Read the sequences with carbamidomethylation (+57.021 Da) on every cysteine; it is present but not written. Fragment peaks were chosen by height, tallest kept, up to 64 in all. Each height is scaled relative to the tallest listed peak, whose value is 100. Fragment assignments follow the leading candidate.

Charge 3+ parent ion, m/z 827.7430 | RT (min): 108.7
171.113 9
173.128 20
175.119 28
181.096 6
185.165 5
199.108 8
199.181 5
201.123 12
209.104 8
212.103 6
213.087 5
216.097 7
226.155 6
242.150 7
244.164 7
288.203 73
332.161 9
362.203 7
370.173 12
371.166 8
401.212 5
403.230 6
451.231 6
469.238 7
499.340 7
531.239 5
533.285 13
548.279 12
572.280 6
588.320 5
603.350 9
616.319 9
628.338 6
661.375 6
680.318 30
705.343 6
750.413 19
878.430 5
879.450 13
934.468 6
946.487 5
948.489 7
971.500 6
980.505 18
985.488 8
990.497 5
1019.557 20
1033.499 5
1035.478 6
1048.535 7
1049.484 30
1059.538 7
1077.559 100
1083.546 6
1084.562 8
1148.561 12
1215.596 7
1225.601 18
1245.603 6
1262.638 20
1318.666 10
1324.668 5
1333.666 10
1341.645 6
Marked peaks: {"y1": 175.119, "y2": 288.203, "y3": 403.230, "y5": 603.350, "y6": 750.413, "y7": 879.450, "y8": 980.505, "y9": 1077.559, "y11": 1262.638, "y12": 1333.666, "b2": 209.104, "b6": 533.285, "b7": 680.318, "b9": 878.430, "b11": 1049.484, "b12": 1148.561, "y9-H2O": 1059.538, "y11-NH3": 1245.603, "b7-CH4SO": 616.319, "b11-CH4SO": 985.488, "int(GI)": 171.113, "int(TV-CO)": 173.128, "int(PT-H2O)": 181.096, "int(PT)": 199.108, "int(TV)": 201.123, "int(GPG)": 212.103, "int(PTGN)": 370.173, "int(PTGNV)": 469.238}
Assignment: AHGPGIM[Oxidation]PTGNVAGQPTEFTVDIR, confident
Modifications: oxidation on M7; Molecular formula: C107H169N31O35S; Precursor mass error: -1.9 ppm; Intensity explained: 66%; Bond coverage: 15 of 23; Residues whose order the peaks leave open: A1-H2, G3-I6, P8-T9, G10-N11, G14-Q15, T20-V21

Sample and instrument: Sample species: Schistosoma mansoni. The sample: material: male posterior third (back end); time: adult, 45 days after mouse infection; sex: male. Enzymatic digestion was performed using trypsin.